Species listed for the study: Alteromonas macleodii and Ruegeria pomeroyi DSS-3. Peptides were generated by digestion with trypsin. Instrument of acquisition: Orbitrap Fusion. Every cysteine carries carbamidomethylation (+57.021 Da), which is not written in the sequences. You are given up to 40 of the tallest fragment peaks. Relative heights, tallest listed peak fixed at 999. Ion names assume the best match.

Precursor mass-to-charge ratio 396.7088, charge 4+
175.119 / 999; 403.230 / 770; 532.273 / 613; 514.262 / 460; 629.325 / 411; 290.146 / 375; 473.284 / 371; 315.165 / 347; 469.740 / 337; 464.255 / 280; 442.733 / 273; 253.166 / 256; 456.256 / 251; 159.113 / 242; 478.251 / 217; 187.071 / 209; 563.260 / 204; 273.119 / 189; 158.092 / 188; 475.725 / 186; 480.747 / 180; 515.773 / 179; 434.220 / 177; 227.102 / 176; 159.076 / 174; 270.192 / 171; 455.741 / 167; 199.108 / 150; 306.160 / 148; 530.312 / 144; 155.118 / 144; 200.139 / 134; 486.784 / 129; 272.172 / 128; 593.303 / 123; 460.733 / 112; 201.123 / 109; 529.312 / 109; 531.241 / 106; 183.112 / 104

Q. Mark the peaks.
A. 175.12 y1; 290.15 y2; 403.23 y3; 532.27 y4; 629.33 y5; 315.17 y5++; 270.19 b2; 456.26 b4; 442.73 b8++; 478.25 b9++; 158.09 y1-NH3; 273.12 y2-NH3; 514.26 y4-H2O; 306.16 y5-H2O++; 253.17 b2-NH3; 434.22 b8-NH3++; 469.74 b9-NH3++; 159.08 EG-CO internal; 187.07 EG internal; 199.11 PE-CO internal; 227.10 PE internal

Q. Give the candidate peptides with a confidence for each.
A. LREGKGENAPEIDR (almost certain)

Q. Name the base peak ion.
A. m/z: 175.119 | Ion: y1 | Description: the last residue (R), charge 1+